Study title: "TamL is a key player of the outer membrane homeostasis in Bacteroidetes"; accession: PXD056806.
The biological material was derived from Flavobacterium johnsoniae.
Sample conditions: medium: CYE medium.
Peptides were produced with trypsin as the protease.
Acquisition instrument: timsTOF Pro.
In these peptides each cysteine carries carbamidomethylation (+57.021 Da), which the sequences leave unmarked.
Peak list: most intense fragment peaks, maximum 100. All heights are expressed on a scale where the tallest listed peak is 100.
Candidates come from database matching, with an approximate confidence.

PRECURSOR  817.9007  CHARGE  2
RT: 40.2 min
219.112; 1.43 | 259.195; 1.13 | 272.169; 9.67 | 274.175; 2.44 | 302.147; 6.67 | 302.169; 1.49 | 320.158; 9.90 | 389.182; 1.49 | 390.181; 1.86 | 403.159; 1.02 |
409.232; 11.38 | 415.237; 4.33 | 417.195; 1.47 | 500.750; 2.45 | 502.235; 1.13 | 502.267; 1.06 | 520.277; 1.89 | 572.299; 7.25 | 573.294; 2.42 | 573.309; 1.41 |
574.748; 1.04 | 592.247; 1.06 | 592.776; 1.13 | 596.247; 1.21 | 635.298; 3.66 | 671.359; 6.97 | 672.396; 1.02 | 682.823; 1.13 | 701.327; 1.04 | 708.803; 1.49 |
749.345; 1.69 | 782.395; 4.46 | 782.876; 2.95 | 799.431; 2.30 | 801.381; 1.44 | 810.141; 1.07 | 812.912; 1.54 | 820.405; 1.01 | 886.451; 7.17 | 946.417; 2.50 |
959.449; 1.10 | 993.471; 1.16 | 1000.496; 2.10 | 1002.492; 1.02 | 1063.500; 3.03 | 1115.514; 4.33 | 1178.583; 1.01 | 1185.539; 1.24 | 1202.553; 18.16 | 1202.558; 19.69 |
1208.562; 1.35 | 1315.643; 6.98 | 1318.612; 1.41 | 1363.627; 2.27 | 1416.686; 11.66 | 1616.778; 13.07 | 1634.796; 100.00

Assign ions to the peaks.
precursor = 1634.796, y10 = 1202.553, y12 = 1416.686, y3 = 409.232, b3 = 320.158, y2 = 272.169, y4 = 572.299, y7 = 886.451, y11 = 1315.643, y5 = 671.359, b3-H2O = 302.147, y13^2 = 782.395, b4-H2O = 415.237, y9 = 1115.514, b6 = 635.298, b10 = 1063.500, b9-H2O = 946.417, y8^2 = 500.750, y6 = 799.431, b12 = 1363.627, y8 = 1000.496, b5 = 520.277, b7 = 749.345, int(TIS) = 302.169, int(TISD) = 417.195, b2 = 219.112, b11-H2O = 1208.562, y10-NH3 = 1185.539, y10-H2O^2 = 592.776, b5-H2O = 502.267

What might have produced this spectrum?
AFTISDNSQVYHPR, probability 99%

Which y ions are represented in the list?
y2, y3, y4, y5, y6, y7, y8, y9, y10, y11, y12 and y13.

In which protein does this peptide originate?
DUF541 domain-containing protein (SAMN05444388_11433, A0A1M6XYU0), residues 177 to 190.

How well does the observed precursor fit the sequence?
theoretical_mz=817.8997; error=+1.2 ppm.

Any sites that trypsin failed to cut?
No.